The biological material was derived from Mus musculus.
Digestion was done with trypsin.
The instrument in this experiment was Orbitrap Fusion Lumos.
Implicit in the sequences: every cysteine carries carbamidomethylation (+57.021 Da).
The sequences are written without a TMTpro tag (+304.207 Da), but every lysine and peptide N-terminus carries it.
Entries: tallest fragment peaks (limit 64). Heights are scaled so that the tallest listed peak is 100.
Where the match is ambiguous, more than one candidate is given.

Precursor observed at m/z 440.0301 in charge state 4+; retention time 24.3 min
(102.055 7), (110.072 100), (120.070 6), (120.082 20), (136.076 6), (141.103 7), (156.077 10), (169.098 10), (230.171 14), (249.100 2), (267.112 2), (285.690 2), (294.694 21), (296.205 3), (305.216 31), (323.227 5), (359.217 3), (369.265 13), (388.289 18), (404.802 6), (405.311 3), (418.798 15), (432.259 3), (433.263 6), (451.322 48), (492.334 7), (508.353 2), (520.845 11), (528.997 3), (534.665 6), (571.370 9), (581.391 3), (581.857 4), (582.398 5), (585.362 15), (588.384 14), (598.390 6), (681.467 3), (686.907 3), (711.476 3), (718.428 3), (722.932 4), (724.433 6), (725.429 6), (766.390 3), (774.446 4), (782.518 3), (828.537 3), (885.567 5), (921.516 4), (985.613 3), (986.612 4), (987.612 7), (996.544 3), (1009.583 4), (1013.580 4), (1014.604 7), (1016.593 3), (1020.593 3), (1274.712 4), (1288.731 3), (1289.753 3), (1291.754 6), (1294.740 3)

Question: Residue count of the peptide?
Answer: It contains 7 residues.

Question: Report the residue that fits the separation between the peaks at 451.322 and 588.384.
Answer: For a gap of 137.062, the match is histidine (H), with residue mass 137.059.

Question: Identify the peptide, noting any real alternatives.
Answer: KVFGEHK
Assignment confidence: 99%

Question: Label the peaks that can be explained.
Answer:
m/z 102.055: imm(E)
m/z 110.072: imm(H)
m/z 120.082: imm(F)
m/z 249.100: int(EH-H2O)
m/z 267.112: int(EH)
m/z 294.694: y2++
m/z 305.216: tag ion
m/z 359.217: y3++
m/z 369.265: b1++
m/z 418.798: b2++
m/z 451.322: y1
m/z 492.334: b3++
m/z 520.845: b4++
m/z 585.362: b5++
m/z 588.384: y2
m/z 774.446: y4
m/z 921.516: y5
m/z 1020.593: y6
m/z 1289.753: b6-NH3

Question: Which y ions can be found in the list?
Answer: y1, y2, y3, y4, y5 and y6.

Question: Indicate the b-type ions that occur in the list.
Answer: b1, b2, b3, b4 and b5.